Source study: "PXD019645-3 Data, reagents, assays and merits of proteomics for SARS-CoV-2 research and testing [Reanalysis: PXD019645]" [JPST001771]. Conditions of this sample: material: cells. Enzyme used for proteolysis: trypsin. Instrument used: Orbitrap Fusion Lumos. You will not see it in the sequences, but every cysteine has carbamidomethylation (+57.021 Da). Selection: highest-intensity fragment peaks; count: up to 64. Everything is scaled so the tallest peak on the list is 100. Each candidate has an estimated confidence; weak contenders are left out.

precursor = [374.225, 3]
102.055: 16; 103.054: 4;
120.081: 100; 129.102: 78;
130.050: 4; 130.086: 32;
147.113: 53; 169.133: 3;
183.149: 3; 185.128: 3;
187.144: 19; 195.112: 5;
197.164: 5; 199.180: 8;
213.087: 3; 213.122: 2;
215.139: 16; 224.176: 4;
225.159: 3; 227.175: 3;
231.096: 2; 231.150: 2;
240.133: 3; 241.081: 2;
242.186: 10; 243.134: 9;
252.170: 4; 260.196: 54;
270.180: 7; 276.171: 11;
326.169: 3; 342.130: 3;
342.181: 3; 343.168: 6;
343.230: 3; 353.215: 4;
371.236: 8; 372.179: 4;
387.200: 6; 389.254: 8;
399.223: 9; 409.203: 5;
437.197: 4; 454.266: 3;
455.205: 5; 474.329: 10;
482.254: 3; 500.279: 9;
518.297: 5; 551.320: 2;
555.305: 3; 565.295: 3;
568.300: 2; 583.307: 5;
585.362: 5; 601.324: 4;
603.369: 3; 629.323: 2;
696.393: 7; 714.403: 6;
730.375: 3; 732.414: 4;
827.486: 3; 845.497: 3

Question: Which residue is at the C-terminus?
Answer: Lysine, symbol K.

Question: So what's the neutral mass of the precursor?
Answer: Evaluating 3 × (m/z − 1.00728) gives 1119.653 Da.

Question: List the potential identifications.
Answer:
1. KEIFETLIK	almost certain

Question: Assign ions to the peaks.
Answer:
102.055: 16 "immonium E"; 103.054: 4 "unassigned";
120.081: 100 "immonium F"; 129.102: 78 "y1-H2O+";
130.050: 4 "unassigned"; 130.086: 32 "y1-NH3+";
147.113: 53 "y1+"; 169.133: 3 "unassigned";
183.149: 3 "unassigned"; 185.128: 3 "unassigned";
187.144: 19 "y3++"; 195.112: 5 "unassigned";
197.164: 5 "unassigned"; 199.180: 8 "internal LI-CO";
213.087: 3 "internal ET-H2O"; 213.122: 2 "unassigned";
215.139: 16 "internal TL"; 224.176: 4 "unassigned";
225.159: 3 "unassigned"; 227.175: 3 "internal LI";
231.096: 2 "internal ET"; 231.150: 2 "unassigned";
240.133: 3 "b2-H2O+"; 241.081: 2 "unassigned";
242.186: 10 "y2-H2O+"; 243.134: 9 "internal EI";
252.170: 4 "unassigned"; 260.196: 54 "y2+";
270.180: 7 "unassigned"; 276.171: 11 "unassigned";
326.169: 3 "unassigned"; 342.130: 3 "unassigned";
342.181: 3 "unassigned"; 343.168: 6 "unassigned";
343.230: 3 "a3+"; 353.215: 4 "b3-H2O+";
371.236: 8 "unassigned"; 372.179: 4 "unassigned";
387.200: 6 "unassigned"; 389.254: 8 "unassigned";
399.223: 9 "unassigned"; 409.203: 5 "unassigned";
437.197: 4 "unassigned"; 454.266: 3 "unassigned";
455.205: 5 "unassigned"; 474.329: 10 "y4+";
482.254: 3 "unassigned"; 500.279: 9 "unassigned";
518.297: 5 "b4+"; 551.320: 2 "unassigned";
555.305: 3 "unassigned"; 565.295: 3 "unassigned";
568.300: 2 "unassigned"; 583.307: 5 "unassigned";
585.362: 5 "y5-H2O+"; 601.324: 4 "unassigned";
603.369: 3 "y5+"; 629.323: 2 "b5-H2O+";
696.393: 7 "unassigned"; 714.403: 6 "unassigned";
730.375: 3 "b6-H2O+"; 732.414: 4 "unassigned";
827.486: 3 "unassigned"; 845.497: 3 "unassigned"

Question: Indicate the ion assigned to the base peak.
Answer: The peak at m/z 120.081 is assigned to immonium F, which represents the immonium ion of phenylalanine.